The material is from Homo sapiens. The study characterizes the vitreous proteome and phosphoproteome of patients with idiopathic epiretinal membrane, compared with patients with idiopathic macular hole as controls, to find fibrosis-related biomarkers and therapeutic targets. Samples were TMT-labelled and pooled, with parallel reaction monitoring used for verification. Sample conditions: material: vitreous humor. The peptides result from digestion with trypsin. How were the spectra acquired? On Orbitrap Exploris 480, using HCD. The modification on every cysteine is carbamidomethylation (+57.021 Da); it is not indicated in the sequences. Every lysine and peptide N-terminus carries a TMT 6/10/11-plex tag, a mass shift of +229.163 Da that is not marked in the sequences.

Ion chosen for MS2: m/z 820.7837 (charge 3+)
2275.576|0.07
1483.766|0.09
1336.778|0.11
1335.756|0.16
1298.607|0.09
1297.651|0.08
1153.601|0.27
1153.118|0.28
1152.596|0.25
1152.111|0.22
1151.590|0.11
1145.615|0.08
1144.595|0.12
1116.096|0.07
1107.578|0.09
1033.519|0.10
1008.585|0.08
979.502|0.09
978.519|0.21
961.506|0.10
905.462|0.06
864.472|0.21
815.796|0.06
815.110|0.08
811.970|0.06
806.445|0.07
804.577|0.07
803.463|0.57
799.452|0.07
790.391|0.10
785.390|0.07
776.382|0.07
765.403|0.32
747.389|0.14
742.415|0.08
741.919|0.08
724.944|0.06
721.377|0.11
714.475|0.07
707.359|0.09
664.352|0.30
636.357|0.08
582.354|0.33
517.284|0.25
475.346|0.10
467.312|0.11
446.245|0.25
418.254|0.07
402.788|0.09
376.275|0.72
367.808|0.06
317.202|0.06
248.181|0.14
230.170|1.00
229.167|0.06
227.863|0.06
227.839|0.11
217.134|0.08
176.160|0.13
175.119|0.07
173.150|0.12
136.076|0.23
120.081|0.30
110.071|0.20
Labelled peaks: 376.28 y1 +K; 804.58 y3 +AK; 402.79 y3^2+; 467.31 y4^2+ +E; 582.35 y6^2+ +TE; 1335.76 y8 +GD; 741.92 y9^2+ +F; 317.20 b1 +S; 446.25 b2 +E; 517.28 b3 +A; 664.35 b4 +F; 765.40 b5 +T; 864.47 b6 +V; 978.52 b7 +N; 1297.65 b10 +FGD; 747.39 b5-H2O; 1107.58 b8-H2O; 418.25 a2; 636.36 a4; 815.11 precursor-NH3^3+; 120.08 Imm-F; 230.17 whole tag; 742.42 y9^2+ isotope
ID: SEAFTVNFGDTEEAKK 0.90
Modified residues: only the fixed ones | Calculated mass: 2459.3153 Da | Mass error: +5.7 ppm | Intensity explained: 50% | Bond coverage: 12 of 15 | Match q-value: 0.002 | Protein match: Alpha-1-antitrypsin (SERPINA1, P01009) | Protein positions: 164-179 | Species: Homo sapiens | Order not shown by the fragments: G9-D10, T11-E12, A14-K15